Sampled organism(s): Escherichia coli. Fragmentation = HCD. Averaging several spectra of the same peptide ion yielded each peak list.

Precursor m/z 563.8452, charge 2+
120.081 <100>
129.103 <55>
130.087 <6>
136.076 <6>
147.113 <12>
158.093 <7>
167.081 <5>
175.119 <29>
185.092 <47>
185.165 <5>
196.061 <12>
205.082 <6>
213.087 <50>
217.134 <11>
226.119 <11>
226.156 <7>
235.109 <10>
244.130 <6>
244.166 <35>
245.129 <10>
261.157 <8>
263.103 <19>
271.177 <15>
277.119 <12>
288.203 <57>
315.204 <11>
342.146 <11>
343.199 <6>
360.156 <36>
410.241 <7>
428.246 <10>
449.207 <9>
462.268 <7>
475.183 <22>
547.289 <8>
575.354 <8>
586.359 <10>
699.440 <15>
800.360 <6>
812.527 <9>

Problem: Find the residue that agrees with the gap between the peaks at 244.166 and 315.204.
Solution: The peaks are 71.038 apart, matching alanine (A) with residue mass 71.037.

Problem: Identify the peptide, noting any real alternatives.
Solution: ADKLISAIAPK (confidence 99%)

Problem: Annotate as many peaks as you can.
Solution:
* 129.10 = y_1-H2O
* 130.09 = y_1-NH3
* 147.11 = y_1
* 226.16 = y_2-H2O
* 244.17 = y_2
* 315.20 = y_3
* 410.24 = b_4-H2O
* 428.25 = b_4
* 586.36 = y_6
* 699.44 = y_7
* 812.53 = y_8

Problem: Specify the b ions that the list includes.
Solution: b4.

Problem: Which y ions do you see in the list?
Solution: y1, y2, y3, y6, y7 and y8.

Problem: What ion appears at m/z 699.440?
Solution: Ion y_7 is the peak at m/z 699.440: the last 7 residues (ISAIAPK), charge 1+.